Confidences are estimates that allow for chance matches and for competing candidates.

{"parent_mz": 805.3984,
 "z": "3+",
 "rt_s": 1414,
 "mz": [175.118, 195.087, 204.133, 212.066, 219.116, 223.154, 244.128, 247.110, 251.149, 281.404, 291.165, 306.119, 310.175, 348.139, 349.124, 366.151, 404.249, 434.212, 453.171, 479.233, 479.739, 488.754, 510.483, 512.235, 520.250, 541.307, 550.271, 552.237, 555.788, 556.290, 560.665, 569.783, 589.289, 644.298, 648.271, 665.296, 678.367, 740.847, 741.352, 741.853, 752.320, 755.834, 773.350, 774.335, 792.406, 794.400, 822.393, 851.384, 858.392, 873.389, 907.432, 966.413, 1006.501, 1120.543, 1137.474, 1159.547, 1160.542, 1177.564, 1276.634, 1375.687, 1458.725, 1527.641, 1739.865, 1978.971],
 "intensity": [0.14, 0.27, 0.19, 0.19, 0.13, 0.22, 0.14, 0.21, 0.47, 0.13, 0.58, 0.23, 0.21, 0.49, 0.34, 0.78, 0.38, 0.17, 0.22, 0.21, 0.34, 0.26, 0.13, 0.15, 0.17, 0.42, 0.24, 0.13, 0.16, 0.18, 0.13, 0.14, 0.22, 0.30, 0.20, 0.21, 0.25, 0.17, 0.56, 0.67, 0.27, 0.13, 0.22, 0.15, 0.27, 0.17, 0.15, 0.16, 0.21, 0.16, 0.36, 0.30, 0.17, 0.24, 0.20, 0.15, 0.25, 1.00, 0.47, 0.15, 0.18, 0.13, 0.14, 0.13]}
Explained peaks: y2 +GK at 204.133 | y3 +S at 291.165 | y4 +L at 404.249 | y5 +H at 541.307 | y6 +H at 678.367 | y7 +N at 792.406 | y8 +D at 907.432 | y9 +V at 1006.501 | y10 +N at 1120.543 | y11 +G at 1177.564 | y11^2 at 589.289 | y12 +V at 1276.634 | y13 +V at 1375.687 | b3 +NNH at 366.151 | b4 +L at 479.233 | b5 +A at 550.271 | b6 +D at 665.296 | b9^2 +KVM[Oxidation] at 520.250 | b10^2 +V at 569.783 | y11-H2O at 1159.547 | y11-NH3 at 1160.542 | b2-NH3 at 212.066 | b3-H2O at 348.139 | b3-NH3 at 349.124 | b6-NH3 at 648.271 | int VM[Oxidation]-CO at 219.116 | int HL-CO at 223.154 | int DK at 244.128 | int VM[Oxidation] at 247.110 | int HL at 251.149
Call: NNHLADKVM[Oxidation]VVGNVDNHHLSGK, secure, 99%
Protein's organism: Flavobacterium johnsoniae
Precursor neutral mass: 2413.173 Da

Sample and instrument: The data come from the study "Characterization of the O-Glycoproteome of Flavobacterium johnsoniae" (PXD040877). The sample analysed here came from Flavobacterium johnsoniae UW101. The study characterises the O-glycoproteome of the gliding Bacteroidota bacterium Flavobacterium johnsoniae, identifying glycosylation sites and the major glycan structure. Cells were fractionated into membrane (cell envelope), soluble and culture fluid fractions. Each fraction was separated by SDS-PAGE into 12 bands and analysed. Digest: trypsin. Mass spectrometer: Orbitrap Fusion Lumos.